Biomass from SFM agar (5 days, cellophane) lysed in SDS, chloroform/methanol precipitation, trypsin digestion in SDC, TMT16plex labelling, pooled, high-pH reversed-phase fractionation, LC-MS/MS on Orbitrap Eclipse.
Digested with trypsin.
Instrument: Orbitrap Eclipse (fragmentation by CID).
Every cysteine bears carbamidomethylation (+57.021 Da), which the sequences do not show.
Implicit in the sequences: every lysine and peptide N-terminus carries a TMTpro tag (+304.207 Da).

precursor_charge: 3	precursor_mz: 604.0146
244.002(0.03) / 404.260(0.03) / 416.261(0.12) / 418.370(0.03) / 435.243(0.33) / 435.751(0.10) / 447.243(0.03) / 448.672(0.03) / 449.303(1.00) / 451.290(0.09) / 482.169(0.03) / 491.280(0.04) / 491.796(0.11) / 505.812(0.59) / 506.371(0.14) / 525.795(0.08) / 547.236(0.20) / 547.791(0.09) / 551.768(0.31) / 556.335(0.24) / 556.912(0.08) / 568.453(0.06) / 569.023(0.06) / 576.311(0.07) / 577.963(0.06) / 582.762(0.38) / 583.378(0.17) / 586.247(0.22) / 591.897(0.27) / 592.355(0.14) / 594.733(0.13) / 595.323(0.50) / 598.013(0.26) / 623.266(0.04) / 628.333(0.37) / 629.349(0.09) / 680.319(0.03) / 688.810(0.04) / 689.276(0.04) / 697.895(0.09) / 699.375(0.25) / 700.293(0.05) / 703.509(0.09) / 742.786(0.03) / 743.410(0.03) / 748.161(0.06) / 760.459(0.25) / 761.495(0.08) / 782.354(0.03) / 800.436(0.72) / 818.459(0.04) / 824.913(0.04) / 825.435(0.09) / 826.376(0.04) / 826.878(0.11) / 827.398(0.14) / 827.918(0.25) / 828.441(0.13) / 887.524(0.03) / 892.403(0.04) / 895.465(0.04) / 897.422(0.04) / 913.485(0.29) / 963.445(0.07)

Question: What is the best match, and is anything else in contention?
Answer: VWLGHLTAPDQLR
Reliability: very strong, 99%

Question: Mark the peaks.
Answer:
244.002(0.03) [?] / 404.260(0.03) [?] / 416.261(0.12) [y3] / 418.370(0.03) [?] / 435.243(0.33) [?] / 435.751(0.10) [?] / 447.243(0.03) [?] / 448.672(0.03) [?] / 449.303(1.00) [?] / 451.290(0.09) [?] / 482.169(0.03) [?] / 491.280(0.04) [?] / 491.796(0.11) [?] / 505.812(0.59) [b6^2] / 506.371(0.14) [?] / 525.795(0.08) [y9^2] / 547.236(0.20) [?] / 547.791(0.09) [?] / 551.768(0.31) [?] / 556.335(0.24) [b7^2] / 556.912(0.08) [?] / 568.453(0.06) [?] / 569.023(0.06) [?] / 576.311(0.07) [?] / 577.963(0.06) [?] / 582.762(0.38) [?] / 583.378(0.17) [?] / 586.247(0.22) [?] / 591.897(0.27) [?] / 592.355(0.14) [?] / 594.733(0.13) [?] / 595.323(0.50) [?] / 598.013(0.26) [precursor-H2O^3] / 623.266(0.04) [?] / 628.333(0.37) [y5] / 629.349(0.09) [?] / 680.319(0.03) [?] / 688.810(0.04) [?] / 689.276(0.04) [?] / 697.895(0.09) [b10^2] / 699.375(0.25) [y6] / 700.293(0.05) [?] / 703.509(0.09) [?] / 742.786(0.03) [?] / 743.410(0.03) [?] / 748.161(0.06) [?] / 760.459(0.25) [b4] / 761.495(0.08) [?] / 782.354(0.03) [?] / 800.436(0.72) [y7] / 818.459(0.04) [b12^2] / 824.913(0.04) [?] / 825.435(0.09) [?] / 826.376(0.04) [?] / 826.878(0.11) [?] / 827.398(0.14) [?] / 827.918(0.25) [?] / 828.441(0.13) [?] / 887.524(0.03) [?] / 892.403(0.04) [?] / 895.465(0.04) [y8-H2O] / 897.422(0.04) [?] / 913.485(0.29) [y8] / 963.445(0.07) [?]

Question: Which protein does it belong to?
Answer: Transcriptional regulator, PadR family (KY5_0933, A0A291Q2H7), residues 123 to 135.

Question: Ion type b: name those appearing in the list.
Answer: b4, b6, b7, b10 and b12.